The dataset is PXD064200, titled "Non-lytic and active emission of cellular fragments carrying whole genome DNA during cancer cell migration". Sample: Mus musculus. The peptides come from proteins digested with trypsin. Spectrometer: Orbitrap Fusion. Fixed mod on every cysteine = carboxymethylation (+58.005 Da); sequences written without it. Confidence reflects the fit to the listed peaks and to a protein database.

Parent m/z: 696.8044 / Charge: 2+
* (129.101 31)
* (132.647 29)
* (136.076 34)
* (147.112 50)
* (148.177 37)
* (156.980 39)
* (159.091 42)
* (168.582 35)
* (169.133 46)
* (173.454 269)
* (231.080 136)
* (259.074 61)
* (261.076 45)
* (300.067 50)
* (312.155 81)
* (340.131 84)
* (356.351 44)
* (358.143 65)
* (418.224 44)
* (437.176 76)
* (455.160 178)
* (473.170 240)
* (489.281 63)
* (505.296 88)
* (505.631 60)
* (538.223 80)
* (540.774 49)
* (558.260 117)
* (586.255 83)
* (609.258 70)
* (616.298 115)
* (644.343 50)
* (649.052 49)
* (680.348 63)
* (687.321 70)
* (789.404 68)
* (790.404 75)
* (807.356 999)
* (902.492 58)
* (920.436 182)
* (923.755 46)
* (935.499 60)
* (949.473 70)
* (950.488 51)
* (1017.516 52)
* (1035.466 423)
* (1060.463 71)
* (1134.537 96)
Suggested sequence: CPVDLPTATCEK
Conf.: confident, 99%
Formula: C57H93N13O23S2; Calculated monoisotopic mass: 1391.5949 Da; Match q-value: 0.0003; Order taken from the database: P6-T7, C10-E11
Fragment annotation: y7 at 807.356 | y9 at 1035.466 | b4 at 473.170 | y8 at 920.436 | b4-H2O at 455.160 | a2 at 231.080 | a5 at 558.260 | y11^2 at 616.298 | y10 at 1134.537 | b3-H2O at 340.131 | b5 at 586.255 | int PVD at 312.155 | y4 at 538.223 | y3 at 437.176 | y5 at 609.258 | b3 at 358.143 | b2 at 259.074 | y1 at 147.112 | y1-H2O at 129.101